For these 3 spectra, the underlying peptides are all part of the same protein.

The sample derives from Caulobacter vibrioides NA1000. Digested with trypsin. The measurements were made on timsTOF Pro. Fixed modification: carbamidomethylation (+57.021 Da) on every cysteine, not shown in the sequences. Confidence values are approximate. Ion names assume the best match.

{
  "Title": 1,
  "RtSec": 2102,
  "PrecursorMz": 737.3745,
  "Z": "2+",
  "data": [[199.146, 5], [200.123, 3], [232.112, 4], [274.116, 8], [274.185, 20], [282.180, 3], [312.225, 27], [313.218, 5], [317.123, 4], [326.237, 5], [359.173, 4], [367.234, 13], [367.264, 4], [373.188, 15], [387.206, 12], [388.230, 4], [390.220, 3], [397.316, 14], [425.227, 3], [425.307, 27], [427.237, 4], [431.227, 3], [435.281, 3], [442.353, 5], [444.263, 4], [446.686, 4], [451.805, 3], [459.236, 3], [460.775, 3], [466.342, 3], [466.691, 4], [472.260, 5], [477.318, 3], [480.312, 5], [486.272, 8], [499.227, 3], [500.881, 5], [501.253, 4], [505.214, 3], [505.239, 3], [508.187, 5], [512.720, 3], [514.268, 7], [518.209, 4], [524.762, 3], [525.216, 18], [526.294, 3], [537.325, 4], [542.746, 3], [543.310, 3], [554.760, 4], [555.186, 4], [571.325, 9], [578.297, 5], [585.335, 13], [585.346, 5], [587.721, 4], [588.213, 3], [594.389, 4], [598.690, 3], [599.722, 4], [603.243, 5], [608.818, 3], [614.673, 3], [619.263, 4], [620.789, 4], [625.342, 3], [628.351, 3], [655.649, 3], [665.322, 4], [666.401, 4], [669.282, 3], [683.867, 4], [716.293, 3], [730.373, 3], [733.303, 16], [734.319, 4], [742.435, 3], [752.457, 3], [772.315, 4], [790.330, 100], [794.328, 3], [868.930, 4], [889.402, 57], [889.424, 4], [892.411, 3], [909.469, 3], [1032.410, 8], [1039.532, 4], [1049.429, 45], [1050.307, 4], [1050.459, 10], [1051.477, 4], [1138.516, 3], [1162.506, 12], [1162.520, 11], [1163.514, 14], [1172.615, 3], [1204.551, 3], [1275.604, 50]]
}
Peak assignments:
274.185 → y2
619.263 → y5
733.303 → y6
790.330 → y7
889.402 → y8
1049.429 → y9
525.216 → y9++
1162.520 → y10
1275.604 → y11
199.146 → b2
312.225 → b3
425.307 → b4
585.346 → b5
716.293 → y6-NH3
772.315 → y7-H2O
1032.410 → y9-NH3
666.401 → b6-H2O
397.316 → a4
373.188 → int(LCV)
387.206 → int(LLC)
486.272 → int(VLLC)
1163.514 → y10 M+1
Suggested sequence: VVLLCVGNDDDVR
Estimated confidence: 0.99

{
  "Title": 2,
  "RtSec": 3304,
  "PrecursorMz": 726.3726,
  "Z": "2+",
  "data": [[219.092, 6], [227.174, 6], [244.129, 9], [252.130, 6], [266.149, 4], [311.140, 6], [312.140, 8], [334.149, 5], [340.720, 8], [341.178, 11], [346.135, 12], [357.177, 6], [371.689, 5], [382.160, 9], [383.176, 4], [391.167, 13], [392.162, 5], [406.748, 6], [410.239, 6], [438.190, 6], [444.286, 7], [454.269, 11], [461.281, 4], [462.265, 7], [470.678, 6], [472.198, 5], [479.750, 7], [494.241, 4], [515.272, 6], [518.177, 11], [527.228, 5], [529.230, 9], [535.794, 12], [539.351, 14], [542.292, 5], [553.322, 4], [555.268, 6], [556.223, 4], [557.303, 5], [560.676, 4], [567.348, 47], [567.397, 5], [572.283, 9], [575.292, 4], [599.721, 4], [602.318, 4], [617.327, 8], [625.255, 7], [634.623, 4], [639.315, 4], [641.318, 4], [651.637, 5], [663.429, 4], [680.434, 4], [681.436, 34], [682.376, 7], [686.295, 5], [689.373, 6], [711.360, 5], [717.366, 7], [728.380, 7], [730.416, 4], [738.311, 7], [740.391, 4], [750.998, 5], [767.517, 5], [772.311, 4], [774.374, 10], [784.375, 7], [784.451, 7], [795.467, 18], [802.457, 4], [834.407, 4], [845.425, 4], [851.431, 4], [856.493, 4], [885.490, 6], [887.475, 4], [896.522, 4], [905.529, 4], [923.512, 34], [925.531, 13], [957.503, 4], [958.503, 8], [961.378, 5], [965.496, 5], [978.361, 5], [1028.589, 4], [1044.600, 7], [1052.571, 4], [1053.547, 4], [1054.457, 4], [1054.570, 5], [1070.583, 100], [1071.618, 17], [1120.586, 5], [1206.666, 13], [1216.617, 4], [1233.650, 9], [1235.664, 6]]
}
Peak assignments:
382.160 → y3
529.230 → y4
772.311 → y6
454.269 → b5
567.348 → b6
680.434 → b7
795.467 → b8
923.512 → b9
1070.583 → b10
1233.650 → b11
1052.571 → b10-H2O
1053.547 → b10-NH3
1216.617 → b11-NH3
539.351 → a6
717.366 → parent-H2O++
244.129 → int(ATA)
357.177 → int(IDQ)
Suggested sequence: LPATALIDQFYAE
Estimated confidence: 0.98

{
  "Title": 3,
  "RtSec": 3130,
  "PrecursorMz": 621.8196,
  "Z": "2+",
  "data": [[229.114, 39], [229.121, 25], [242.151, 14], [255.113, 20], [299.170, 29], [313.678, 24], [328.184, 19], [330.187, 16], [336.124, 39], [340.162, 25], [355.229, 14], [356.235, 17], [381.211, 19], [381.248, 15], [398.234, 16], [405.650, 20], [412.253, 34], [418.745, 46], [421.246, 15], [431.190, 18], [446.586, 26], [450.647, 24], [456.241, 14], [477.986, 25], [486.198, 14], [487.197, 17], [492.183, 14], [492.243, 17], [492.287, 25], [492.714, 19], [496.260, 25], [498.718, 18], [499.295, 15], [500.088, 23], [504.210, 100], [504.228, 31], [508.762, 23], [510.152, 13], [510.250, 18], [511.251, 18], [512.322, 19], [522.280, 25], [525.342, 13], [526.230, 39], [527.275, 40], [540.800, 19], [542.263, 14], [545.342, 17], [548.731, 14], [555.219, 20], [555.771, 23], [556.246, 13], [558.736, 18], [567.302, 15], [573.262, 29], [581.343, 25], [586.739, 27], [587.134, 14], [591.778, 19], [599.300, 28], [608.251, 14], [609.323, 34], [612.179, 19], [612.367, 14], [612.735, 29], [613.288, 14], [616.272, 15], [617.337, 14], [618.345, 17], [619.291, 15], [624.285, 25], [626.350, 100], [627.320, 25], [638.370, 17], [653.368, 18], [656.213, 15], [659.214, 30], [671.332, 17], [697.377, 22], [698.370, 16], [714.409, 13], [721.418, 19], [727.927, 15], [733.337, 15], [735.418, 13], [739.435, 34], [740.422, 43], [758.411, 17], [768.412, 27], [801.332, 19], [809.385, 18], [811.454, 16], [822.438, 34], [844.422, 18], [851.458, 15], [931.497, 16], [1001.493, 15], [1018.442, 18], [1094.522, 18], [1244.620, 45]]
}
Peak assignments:
336.124 → y3
504.210 → y5
844.422 → y8
229.121 → b2
328.184 → b3
527.275 → b5
626.350 → b6
739.435 → b7
486.198 → y5-H2O
381.211 → b4-H2O
510.250 → b5-NH3
609.323 → b6-NH3
721.418 → b7-H2O
299.170 → int(VAQ)
381.248 → int(VLPA)
412.253 → int(LVAQ)
Suggested sequence: DLVAQVLPAMGE
Estimated confidence: 0.99

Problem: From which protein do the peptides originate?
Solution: 3-hydroxyisobutyrate dehydrogenase (CCNA_01645, A0A0H3C9X7).

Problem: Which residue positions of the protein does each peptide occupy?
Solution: VVLLCVGNDDDVR (60-72), DLVAQVLPAMGE (73-84), LPATALIDQFYAE (252-264).

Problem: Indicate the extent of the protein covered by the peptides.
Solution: That is 38 of 286 residues, so 13%.